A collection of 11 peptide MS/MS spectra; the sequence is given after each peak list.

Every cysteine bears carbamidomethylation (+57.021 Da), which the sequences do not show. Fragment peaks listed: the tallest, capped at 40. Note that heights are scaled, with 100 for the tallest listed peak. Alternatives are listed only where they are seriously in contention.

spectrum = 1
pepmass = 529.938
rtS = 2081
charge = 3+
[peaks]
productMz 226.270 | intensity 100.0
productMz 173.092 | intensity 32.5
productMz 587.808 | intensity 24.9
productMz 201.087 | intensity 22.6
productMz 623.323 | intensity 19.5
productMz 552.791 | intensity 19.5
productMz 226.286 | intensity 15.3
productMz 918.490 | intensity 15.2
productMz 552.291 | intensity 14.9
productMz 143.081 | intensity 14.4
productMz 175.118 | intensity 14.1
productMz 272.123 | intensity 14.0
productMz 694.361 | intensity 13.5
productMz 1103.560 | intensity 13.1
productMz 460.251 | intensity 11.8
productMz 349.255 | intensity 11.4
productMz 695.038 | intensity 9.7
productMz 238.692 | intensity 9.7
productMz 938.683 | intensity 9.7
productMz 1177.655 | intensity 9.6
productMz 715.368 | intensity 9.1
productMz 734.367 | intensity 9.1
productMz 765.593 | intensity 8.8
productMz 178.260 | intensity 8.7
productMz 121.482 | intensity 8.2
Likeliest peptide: AEAAAAGQALHHAVDR
How sure: confident, 99%
Stretches of unproven order: A1-E2, G7-Q8, A9-L10, A13-D15
Peak identities: 143.081 -> int AA, 173.092 -> a2, 175.118 -> y1, 201.087 -> b2, 272.123 -> b3, 460.251 -> y4, 552.291 -> y10^2, 552.791 -> y10^2 M+1, 587.808 -> y11^2, 623.323 -> y12^2, 694.361 -> y14^2, 734.367 -> y6, 918.490 -> y8, 1103.560 -> y10

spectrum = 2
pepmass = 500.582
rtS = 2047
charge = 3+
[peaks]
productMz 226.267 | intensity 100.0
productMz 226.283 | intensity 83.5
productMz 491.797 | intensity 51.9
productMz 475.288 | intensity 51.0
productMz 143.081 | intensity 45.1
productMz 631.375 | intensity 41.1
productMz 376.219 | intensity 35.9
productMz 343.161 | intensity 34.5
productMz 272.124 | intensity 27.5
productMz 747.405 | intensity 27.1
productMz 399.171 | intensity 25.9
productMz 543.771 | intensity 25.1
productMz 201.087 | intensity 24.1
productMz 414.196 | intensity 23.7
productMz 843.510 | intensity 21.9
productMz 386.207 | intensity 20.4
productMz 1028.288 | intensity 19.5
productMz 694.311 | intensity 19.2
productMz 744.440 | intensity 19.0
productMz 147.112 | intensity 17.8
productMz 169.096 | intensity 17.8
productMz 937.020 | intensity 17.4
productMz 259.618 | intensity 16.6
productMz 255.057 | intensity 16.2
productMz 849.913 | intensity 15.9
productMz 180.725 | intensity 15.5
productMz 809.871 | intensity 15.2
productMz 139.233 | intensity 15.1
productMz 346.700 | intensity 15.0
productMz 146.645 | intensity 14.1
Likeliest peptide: AAAEAPDQDGVVTQK
How sure: confident, 99%
Stretches of unproven order: A3-E4, P6-D9, G10-V11, T13-Q14
Peak identities: 143.081 -> b2, 147.112 -> y1, 272.124 -> int AAE, 343.161 -> b4, 376.219 -> y3, 414.196 -> b5, 475.288 -> y4, 543.771 -> y10^2, 631.375 -> y6

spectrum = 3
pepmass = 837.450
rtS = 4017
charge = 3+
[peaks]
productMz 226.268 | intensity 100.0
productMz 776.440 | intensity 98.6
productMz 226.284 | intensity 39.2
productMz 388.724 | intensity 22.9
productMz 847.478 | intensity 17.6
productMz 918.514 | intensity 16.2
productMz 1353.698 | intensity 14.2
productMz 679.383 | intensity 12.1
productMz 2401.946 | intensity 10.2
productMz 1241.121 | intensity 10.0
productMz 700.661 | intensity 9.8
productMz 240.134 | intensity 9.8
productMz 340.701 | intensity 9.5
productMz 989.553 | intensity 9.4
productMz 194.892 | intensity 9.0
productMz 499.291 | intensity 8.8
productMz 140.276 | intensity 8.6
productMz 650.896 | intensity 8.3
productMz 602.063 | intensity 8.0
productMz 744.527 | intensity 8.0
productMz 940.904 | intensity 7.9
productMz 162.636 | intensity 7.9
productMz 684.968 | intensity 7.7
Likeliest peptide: IKEQVDAVLGGGDAPAAAAPPPAAAPR
How sure: fairly confident, 90%
Stretches of unproven order: I1-Q4, V5-A14, P15-A16, P21-R27
Peak identities: 240.134 -> int APA, 388.724 -> y8^2, 499.291 -> b4, 679.383 -> y7, 776.440 -> y8, 847.478 -> y9, 918.514 -> y10, 989.553 -> y11, 1353.698 -> b14

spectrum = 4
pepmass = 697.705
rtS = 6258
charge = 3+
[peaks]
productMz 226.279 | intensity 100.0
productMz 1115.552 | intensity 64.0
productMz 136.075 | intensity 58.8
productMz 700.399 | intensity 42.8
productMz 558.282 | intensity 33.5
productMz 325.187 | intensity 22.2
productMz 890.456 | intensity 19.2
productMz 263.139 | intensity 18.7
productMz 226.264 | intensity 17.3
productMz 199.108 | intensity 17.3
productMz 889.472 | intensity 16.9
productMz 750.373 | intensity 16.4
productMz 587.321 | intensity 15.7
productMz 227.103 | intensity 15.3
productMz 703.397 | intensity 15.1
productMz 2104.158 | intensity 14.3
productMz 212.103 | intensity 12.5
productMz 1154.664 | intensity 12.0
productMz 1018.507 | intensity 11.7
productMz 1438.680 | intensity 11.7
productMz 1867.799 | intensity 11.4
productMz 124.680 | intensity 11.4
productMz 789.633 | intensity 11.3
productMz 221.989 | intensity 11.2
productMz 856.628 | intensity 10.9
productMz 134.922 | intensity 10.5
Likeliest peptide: VYLPNIYIPEGEGDALSLK
How sure: fairly confident, 90%
Stretches of unproven order: V1-Y2, L3-N5, Y7-I8, G11-E12, G13-K19
Peak identities: 136.075 -> Y immonium, 199.108 -> int PE-28, 212.103 -> int PN, 227.103 -> int PE, 263.139 -> b2, 325.187 -> int LPN, 558.282 -> y11^2, 587.321 -> b5, 700.399 -> b6, 703.397 -> y7, 889.472 -> y9, 1018.507 -> y10, 1115.552 -> y11

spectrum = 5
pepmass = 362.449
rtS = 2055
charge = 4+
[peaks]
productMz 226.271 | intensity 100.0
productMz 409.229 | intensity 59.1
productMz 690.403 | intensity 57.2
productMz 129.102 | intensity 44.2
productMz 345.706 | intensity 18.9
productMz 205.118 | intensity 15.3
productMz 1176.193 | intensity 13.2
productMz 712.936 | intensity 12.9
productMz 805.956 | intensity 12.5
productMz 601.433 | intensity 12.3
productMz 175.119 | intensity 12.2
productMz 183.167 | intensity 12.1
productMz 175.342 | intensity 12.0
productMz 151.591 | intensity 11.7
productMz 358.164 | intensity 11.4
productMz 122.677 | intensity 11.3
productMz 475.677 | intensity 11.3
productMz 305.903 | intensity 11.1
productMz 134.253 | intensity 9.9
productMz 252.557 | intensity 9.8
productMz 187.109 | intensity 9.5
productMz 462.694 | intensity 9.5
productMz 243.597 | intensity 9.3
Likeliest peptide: LEDVDGKPAIPHR
How sure: fairly confident, 90%
Stretches of unproven order: L1-D3, V4-K7, P8-I10, P11-H12
Peak identities: 175.119 -> y1, 205.118 -> y3^2, 345.706 -> y6^2, 358.164 -> b3, 409.229 -> y3, 690.403 -> y6

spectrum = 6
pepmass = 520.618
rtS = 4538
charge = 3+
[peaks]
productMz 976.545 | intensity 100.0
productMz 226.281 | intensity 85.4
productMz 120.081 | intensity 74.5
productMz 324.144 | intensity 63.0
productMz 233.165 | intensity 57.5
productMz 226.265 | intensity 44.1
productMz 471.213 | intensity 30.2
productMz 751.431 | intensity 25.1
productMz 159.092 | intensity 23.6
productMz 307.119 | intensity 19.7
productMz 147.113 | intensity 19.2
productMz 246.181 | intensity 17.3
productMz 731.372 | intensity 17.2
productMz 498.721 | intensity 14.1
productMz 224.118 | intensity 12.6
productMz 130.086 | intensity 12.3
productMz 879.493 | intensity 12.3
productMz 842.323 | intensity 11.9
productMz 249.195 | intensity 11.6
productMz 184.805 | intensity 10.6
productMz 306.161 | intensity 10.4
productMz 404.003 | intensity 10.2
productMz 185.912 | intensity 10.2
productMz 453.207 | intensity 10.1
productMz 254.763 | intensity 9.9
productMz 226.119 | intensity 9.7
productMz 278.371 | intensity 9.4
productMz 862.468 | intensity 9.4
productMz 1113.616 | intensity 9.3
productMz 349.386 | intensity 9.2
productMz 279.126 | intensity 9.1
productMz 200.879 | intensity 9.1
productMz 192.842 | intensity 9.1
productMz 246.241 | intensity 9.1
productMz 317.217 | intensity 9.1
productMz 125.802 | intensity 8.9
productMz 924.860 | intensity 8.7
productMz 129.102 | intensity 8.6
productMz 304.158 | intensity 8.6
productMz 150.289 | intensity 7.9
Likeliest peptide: LFWHPQGTYLAVK
How sure: confident, 99%
Stretches of unproven order: L1-H4, G7-L10
Peak identities: 120.081 -> F immonium, 129.102 -> y1-18, 130.086 -> y1-17, 147.113 -> y1, 159.092 -> W immonium, 226.119 -> int PQ, 233.165 -> a2, 246.181 -> y2, 317.217 -> y3, 324.144 -> int WH, 471.213 -> int FWH, 751.431 -> y7, 862.468 -> y8-17, 879.493 -> y8, 976.545 -> y9

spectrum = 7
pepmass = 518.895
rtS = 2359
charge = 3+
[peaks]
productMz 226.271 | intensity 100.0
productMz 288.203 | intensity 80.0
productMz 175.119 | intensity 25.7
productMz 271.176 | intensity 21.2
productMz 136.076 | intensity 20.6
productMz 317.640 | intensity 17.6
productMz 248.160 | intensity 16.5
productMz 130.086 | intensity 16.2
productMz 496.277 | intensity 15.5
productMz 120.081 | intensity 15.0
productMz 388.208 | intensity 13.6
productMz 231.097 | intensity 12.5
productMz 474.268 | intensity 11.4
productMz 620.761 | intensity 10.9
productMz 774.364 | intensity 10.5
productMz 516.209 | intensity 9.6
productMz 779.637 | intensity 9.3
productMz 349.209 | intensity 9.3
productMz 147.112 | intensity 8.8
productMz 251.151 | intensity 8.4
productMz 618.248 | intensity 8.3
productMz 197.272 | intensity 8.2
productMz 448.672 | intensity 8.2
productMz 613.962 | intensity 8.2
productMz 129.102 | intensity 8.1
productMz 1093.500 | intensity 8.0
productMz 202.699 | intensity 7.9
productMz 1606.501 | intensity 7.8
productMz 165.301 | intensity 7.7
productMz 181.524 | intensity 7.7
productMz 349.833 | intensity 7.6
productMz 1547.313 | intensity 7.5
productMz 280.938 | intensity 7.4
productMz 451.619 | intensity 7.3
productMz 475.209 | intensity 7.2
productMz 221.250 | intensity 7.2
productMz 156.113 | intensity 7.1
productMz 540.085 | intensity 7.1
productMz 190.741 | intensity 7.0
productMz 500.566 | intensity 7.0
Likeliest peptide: LHHMDM[Oxidation]DYFTTK
How sure: fairly confident, 95%
Other candidates: LHHM[Oxidation]DMDYFTTK, doubtful, 5%
Same sequence; the site is what is uncertain.
Stretches of unproven order: L1-H2, M4-D5
Peak identities, taking the likeliest candidate: 120.081 -> F immonium, 129.102 -> y1-18, 130.086 -> y1-17, 136.076 -> Y immonium, 147.112 -> y1, 248.160 -> y2, 251.151 -> b2, 317.640 -> b5^2, 349.209 -> y3, 388.208 -> b3, 448.672 -> b7^2, 496.277 -> y4, 774.364 -> y6

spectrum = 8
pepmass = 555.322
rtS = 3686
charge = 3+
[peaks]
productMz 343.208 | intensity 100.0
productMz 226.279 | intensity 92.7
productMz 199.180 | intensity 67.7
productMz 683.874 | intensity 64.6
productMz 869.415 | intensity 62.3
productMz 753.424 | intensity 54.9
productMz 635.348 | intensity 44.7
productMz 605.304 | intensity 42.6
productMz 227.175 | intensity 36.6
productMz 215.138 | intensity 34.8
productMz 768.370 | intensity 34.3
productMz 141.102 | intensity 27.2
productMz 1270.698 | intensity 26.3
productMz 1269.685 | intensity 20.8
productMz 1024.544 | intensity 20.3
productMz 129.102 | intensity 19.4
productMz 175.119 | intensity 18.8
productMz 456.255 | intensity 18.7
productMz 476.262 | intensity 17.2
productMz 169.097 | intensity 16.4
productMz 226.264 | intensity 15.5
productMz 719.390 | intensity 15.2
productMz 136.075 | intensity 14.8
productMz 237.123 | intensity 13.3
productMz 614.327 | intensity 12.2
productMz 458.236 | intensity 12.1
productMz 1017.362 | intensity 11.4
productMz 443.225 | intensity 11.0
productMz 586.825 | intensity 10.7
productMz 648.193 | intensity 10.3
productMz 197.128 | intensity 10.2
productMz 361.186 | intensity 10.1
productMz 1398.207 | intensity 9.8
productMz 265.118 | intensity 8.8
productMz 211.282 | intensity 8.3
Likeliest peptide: ILAPPAGYKPVVDPAR
How sure: confident, 99%
Stretches of unproven order: A6-K9, P10-V12, P14-A15
Peak identities: 136.075 -> Y immonium, 141.102 -> int AP-28, 169.097 -> int AP, 175.119 -> y1, 197.128 -> int PV, 199.180 -> a2, 227.175 -> b2, 343.208 -> y3, 456.255 -> y13^3, 458.236 -> y4, 586.825 -> y11^2, 614.327 -> int PPAGYK, 635.348 -> y12^2, 683.874 -> y13^2, 719.390 -> y14^2, 753.424 -> y7, 1269.685 -> y12, 1270.698 -> y12 M+1

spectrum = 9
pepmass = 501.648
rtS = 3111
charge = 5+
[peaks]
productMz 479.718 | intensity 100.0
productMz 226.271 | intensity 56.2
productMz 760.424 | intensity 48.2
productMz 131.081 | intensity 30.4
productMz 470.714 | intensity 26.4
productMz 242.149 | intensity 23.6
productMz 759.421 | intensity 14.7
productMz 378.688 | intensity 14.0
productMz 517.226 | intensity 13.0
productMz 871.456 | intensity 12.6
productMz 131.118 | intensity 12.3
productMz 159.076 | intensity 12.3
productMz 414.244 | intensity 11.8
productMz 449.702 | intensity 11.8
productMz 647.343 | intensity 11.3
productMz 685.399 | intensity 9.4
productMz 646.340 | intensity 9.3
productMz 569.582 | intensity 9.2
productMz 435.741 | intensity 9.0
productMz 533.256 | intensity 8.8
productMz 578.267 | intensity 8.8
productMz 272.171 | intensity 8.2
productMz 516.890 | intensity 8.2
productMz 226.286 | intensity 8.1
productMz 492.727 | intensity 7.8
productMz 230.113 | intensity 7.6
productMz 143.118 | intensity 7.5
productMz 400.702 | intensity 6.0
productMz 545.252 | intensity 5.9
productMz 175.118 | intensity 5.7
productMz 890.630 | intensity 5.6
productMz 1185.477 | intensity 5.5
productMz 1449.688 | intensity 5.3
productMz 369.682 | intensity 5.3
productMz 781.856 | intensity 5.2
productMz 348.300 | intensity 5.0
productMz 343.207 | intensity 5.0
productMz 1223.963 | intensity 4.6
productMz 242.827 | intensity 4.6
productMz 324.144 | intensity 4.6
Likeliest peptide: SAAVDDHM[Oxidation]THVFGQHGLAISAAPR
How sure: fairly confident, 90%
Stretches of unproven order: S1-A2, V4-G16, A18-S20
Peak identities: 131.081 -> a2, 159.076 -> b2, 175.118 -> y1, 230.113 -> b3, 272.171 -> y2, 343.207 -> y3, 414.244 -> y4, 569.582 -> b16^3, 685.399 -> y7

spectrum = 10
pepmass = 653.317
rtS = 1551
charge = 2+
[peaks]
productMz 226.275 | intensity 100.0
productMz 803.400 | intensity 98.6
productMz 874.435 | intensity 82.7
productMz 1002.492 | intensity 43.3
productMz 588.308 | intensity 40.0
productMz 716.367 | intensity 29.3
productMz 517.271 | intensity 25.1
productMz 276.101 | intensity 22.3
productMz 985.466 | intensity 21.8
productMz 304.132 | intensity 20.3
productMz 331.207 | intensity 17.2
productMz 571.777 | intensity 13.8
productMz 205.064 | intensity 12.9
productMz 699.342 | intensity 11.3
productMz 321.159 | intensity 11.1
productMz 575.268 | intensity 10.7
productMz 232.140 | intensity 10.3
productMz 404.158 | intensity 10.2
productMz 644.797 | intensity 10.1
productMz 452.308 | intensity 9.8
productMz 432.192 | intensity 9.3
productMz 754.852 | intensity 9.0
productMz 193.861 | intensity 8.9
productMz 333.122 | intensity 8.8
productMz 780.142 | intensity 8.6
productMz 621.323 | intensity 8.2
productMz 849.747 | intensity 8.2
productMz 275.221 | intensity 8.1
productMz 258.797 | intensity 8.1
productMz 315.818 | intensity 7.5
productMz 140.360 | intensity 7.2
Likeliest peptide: VGM[Oxidation]QASQAGEVGR
How sure: confident, 99%
Stretches of unproven order: V1-G2, G9-E10, G12-R13
Peak identities: 205.064 -> int GM[Oxidation], 232.140 -> y2, 276.101 -> int M[Oxidation]Q, 304.132 -> b3, 331.207 -> y3, 333.122 -> int GM[Oxidation]Q, 404.158 -> int GM[Oxidation]QA, 432.192 -> b4, 517.271 -> y5, 575.268 -> y11^2, 588.308 -> y6, 644.797 -> precursor-17^2, 699.342 -> y7-17, 716.367 -> y7, 803.400 -> y8, 874.435 -> y9, 985.466 -> y10-17, 1002.492 -> y10

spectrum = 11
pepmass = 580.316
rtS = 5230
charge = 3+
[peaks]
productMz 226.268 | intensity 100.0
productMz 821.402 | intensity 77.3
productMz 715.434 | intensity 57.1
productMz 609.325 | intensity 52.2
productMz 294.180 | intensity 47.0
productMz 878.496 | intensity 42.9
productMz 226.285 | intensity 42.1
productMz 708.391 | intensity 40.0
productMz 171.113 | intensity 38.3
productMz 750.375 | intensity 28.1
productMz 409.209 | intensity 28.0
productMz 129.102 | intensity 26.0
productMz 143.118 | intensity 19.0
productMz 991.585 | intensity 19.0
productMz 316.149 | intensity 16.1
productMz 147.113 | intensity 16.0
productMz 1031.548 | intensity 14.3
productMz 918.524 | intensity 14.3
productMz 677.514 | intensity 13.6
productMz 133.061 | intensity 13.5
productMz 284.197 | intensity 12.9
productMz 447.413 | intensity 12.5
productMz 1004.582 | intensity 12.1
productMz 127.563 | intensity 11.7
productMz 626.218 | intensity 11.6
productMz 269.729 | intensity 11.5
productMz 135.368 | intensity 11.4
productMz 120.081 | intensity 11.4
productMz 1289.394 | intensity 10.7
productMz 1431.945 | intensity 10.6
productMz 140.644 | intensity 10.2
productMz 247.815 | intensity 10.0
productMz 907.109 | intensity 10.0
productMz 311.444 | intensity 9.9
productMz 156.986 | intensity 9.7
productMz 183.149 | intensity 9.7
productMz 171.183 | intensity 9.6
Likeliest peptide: GVLHVEDAPLVSIDFK
How sure: fairly confident, 90%
Stretches of unproven order: G1-D7, P9-L10, S12-I13
Peak identities: 120.081 -> F immonium, 129.102 -> a2, 147.113 -> y1, 294.180 -> y2, 316.149 -> int SID, 409.209 -> y3, 609.325 -> y5, 708.391 -> y6, 750.375 -> b7, 821.402 -> b8, 918.524 -> y8, 1031.548 -> b10

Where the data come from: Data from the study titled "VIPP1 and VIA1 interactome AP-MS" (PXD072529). The study covers Synechocystis sp. PCC 6803 and Chlamydomonas reinhardtii. Sample conditions: extract: co-immunoprecipitation eluate, in-gel trypsin digest. Proteolysis was carried out with trypsin. These are HCD spectra.